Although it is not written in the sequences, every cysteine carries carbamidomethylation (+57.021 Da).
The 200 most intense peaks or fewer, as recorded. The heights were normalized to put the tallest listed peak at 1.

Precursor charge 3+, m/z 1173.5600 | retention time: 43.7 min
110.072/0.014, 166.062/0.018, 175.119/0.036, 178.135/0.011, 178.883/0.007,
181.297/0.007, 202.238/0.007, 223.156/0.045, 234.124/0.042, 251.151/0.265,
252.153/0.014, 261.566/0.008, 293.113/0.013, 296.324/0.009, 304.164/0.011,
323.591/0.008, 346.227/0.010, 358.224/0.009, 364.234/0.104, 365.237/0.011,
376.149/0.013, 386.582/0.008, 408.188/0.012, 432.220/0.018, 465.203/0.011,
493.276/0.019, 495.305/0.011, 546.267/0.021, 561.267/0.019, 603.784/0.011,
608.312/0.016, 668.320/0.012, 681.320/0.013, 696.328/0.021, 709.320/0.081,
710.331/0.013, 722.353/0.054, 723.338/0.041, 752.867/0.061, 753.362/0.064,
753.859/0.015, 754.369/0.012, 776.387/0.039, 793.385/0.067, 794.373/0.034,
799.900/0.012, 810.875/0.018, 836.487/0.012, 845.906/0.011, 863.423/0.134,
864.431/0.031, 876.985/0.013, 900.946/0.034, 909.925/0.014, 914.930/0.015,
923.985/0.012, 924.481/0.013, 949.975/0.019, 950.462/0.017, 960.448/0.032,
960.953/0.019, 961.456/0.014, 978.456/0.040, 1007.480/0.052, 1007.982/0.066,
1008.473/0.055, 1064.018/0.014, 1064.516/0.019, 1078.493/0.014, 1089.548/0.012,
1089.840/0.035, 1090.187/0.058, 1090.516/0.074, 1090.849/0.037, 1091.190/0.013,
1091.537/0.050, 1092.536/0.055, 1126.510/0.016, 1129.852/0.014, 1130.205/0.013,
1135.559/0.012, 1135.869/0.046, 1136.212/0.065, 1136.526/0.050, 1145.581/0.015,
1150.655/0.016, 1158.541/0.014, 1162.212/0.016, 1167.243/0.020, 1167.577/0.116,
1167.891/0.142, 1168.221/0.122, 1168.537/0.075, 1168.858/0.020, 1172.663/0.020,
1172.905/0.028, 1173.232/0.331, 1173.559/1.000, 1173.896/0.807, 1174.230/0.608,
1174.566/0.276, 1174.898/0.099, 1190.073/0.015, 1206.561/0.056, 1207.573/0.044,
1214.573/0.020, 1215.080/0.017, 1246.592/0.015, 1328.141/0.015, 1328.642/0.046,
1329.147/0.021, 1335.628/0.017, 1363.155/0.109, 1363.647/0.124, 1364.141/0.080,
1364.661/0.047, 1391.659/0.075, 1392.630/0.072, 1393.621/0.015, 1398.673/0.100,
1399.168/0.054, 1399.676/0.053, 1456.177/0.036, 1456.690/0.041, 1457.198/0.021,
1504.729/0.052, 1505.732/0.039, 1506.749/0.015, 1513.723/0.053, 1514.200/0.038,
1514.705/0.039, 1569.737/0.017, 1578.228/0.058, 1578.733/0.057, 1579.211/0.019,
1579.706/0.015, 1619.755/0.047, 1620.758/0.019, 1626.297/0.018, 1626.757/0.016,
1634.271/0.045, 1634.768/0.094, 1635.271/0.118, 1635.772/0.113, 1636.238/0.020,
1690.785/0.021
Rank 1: LHLENDAPHLESLETQADLGQDLDSSKEQER selected as M+1
Estimated confidence: good, 85%
Modifications: none; Chemical formula: C146H233N43O58; Backbone bonds with an ion: 22 of 30; Source protein: Proteoglycan 3 (PRG3, Q9Y2Y8); Location: 18-48; Organism: Homo sapiens
Peak labels: imm H = 110.072, y1 = 175.119, a2 = 223.156, b2 = 251.151, b2 M+1 = 252.153, y2 = 304.164, b3-H2O = 346.227, b3 = 364.234, b3 M+1 = 365.237, y3 = 432.220, b4 = 493.276, y9++ = 546.267, y4 = 561.267, y10++ = 603.784, y12++ = 696.328, b6 = 722.353, y13++ = 752.867, y13++ M+1 = 753.362, y13++ M+2 = 753.859, y6 = 776.387, b7 = 793.385, b14++ = 799.900, y15++ = 845.906, y7 = 863.423, y7 M+1 = 864.431, y16++ = 909.925, b17++ = 949.975, y17++ = 960.448, y17++ M+1 = 960.953, y17++ M+2 = 961.456, y8 = 978.456, b18++ = 1007.480, b18++ M+1 = 1007.982, b19++ = 1064.018, b19++ M+1 = 1064.516, y9 = 1091.537, b20++ = 1092.536, parent-H2O+++ = 1167.243, parent-NH3+++ = 1167.577, parent+++ = 1173.232, parent+++ M+1 = 1173.559, parent+++ M+2 = 1173.896, parent+++ M+3 = 1174.230, y10 = 1206.561, y10 M+1 = 1207.573, b24++ = 1328.141, b24++ M+1 = 1328.642, b24++ M+2 = 1329.147, y24++ = 1363.155, y24++ M+1 = 1363.647, y24++ M+2 = 1364.141, y12 = 1391.659, y25++ = 1398.673, y25++ M+1 = 1399.168, y25++ M+2 = 1399.676, y26++ = 1456.177, y26++ M+1 = 1456.690, y26++ M+2 = 1457.198, y13 = 1504.729, y13 M+1 = 1505.732, y14 = 1619.755, y14 M+1 = 1620.758, y29++ = 1634.271, y29++ M+1 = 1634.768, y29++ M+2 = 1635.271, y29++ M+3 = 1635.772, y15 = 1690.785

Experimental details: Source species: Homo sapiens. For these spectra the fragmentation method was HCD.